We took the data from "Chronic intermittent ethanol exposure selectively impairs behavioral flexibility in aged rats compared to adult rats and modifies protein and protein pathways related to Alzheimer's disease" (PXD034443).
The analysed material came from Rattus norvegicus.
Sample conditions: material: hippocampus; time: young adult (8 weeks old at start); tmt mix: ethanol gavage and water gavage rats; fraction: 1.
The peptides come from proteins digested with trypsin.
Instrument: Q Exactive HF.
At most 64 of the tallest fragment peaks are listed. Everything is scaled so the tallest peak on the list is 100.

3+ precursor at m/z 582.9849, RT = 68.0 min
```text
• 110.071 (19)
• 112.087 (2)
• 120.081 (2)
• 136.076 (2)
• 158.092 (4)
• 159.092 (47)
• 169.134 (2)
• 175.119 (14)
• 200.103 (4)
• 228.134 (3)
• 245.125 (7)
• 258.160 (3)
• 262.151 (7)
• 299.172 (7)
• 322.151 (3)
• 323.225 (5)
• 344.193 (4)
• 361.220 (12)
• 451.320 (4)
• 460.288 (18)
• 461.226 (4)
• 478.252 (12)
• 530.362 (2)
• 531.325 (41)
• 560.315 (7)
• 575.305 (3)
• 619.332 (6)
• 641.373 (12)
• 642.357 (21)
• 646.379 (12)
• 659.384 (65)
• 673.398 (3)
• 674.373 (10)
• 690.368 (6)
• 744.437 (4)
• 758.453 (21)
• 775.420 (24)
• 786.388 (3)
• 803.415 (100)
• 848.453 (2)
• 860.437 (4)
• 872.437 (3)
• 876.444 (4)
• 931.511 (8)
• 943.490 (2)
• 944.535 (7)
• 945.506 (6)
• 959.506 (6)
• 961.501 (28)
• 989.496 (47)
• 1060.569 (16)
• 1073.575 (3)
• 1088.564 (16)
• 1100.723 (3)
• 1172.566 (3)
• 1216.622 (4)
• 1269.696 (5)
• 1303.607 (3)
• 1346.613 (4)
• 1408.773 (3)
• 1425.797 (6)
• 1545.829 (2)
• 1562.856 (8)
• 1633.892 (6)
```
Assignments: 175.119 = y1; 262.151 = y2; 361.220 = y3; 460.288 = y4; 531.325 = y5; 659.384 = y6; 758.453 = y7; 944.535 = y8; 1073.575 = y9; 1269.696 = y11; 1425.797 = y12; 1562.856 = y13; 1633.892 = y14; 322.151 = b3; 478.252 = b4; 575.305 = b5; 674.373 = b6; 803.415 = b7; 989.496 = b8; 1088.564 = b9; 1216.622 = b10; 158.092 = y1-NH3; 245.125 = y2-NH3; 344.193 = y3-NH3; 641.373 = y6-H2O; 642.357 = y6-NH3; 1408.773 = y12-NH3; 1545.829 = y13-NH3; 461.226 = b4-NH3; 786.388 = b7-NH3; 646.379 = a6; 775.420 = a7; 961.501 = a8; 1060.569 = a9; 200.103 = internal-QA; 228.134 = internal-VQ; 299.172 = internal-VQA; 110.071 = H immonium; 112.087 = R-NH3 immonium; 159.092 = W immonium
Peptide call: [Acetyl]-AAHRPVEWVQAVVSR (99%)
Modifications: acetylation on the N-terminus
Precursor error: +0.2 ppm
Share of listed intensity explained: 87%
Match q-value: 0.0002
Taxon: Rattus norvegicus
Neutral mass: 1745.933 Da
Residues the ladder does not order: none